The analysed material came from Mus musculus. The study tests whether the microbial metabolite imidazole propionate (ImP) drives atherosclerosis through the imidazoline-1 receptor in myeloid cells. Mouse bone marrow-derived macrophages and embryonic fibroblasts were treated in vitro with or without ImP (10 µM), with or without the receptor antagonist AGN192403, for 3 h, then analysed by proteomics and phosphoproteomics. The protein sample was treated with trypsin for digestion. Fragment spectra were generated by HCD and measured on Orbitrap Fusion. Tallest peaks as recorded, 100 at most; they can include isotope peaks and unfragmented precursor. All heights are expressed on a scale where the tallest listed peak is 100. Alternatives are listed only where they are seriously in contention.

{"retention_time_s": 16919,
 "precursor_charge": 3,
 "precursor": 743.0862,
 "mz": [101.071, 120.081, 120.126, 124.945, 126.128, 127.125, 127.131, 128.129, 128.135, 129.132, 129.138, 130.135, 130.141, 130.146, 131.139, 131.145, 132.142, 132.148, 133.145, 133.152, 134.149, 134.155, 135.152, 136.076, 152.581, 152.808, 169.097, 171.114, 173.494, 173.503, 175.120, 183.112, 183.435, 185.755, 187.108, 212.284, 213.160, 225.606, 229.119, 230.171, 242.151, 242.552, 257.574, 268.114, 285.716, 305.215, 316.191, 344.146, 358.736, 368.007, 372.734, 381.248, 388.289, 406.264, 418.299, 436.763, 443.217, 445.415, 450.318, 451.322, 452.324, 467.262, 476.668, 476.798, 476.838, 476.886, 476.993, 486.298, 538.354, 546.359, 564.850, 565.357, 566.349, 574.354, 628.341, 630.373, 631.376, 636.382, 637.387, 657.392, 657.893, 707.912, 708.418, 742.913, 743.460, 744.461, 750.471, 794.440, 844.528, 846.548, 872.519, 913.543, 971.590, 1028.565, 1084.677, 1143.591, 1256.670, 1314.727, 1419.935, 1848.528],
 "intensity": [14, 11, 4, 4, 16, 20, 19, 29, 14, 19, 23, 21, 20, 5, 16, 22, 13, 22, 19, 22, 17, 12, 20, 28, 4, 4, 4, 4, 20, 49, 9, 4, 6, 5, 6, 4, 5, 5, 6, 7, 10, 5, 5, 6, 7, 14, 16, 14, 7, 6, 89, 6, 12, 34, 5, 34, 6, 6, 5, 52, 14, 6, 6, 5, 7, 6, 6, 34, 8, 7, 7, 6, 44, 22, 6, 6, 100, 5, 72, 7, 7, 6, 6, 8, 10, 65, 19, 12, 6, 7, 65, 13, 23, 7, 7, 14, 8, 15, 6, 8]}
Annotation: 101.07 imm. Q; 126.13 reporter ion; 127.13 reporter ion; 127.13 reporter ion; 128.13 reporter ion; 128.14 reporter ion; 129.13 reporter ion; 129.14 reporter ion; 130.14 reporter ion; 130.14 reporter ion; 130.15 reporter ion; 131.14 reporter ion; 131.15 reporter ion; 132.14 reporter ion; 132.15 reporter ion; 133.15 reporter ion; 133.15 reporter ion; 134.15 reporter ion; 134.16 reporter ion; 135.15 reporter ion; 136.08 imm. Y; 169.10 PA internal; 171.11 GL internal; 213.16 VL internal; 229.12 LN(deam) internal; 242.15 LQ internal; 305.22 cleaved tag; 344.15 LN(deam)D internal; 406.26 b1; 443.22 VLN(deam)D internal; 451.32 y1; 452.32 y1 isotope; 467.26 PAGLQ internal; 546.36 a3; 566.35 y2; 574.35 b3; 631.38 b4; 637.39 y3; 750.47 y4; 844.53 a6; 872.52 b6; 913.54 y5; 971.59 b7; 1028.57 y6; 1084.68 b8; 1143.59 y7; 1256.67 y8; 1314.73 b10
Top candidate: (tmtpro)-TPAGLQVLN(deam)DYLADK(tmtpro) (confident, 99%)
Modified residues: a TMTpro tag on the N-terminus, deamidation on N9 and a TMTpro tag on K15 | Calculated monoisotopic mass: 2226.2393 Da | Cleavages seen: 12 of 14 | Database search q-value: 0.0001 | Neutral mass: 2226.237 Da